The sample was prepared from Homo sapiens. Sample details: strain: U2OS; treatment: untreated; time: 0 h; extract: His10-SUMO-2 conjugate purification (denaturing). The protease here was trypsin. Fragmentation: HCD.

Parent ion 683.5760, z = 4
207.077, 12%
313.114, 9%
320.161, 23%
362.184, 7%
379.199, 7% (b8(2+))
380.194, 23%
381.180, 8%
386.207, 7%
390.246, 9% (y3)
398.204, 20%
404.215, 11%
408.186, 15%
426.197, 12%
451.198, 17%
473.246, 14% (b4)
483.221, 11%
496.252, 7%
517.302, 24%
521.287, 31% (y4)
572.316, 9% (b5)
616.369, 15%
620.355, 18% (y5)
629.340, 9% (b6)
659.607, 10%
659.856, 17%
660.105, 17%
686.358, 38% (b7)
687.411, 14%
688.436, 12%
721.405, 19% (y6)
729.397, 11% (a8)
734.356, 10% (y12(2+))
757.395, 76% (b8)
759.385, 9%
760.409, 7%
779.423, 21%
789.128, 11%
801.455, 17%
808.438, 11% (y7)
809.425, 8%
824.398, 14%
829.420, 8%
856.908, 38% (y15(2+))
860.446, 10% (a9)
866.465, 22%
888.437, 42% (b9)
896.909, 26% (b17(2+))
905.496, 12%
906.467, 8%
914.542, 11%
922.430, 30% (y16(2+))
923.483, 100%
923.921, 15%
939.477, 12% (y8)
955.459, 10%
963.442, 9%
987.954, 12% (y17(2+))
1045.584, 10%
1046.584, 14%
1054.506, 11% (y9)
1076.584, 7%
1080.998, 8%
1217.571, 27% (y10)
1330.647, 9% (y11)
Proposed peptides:
* [Carbamyl]-RTATVGGAMMGSTHIYDMSTVMSRK	99%
Modifications: carbamylation on the N-terminus; Calculated mass: 2730.2710 Da; Bonds covered: 17 of 24; Source protein: Splicing factor 3B subunit 2 (SF3B2, Q13435); Residues: 791-815; Protein's organism: Homo sapiens; Observed mass: 2730.275 Da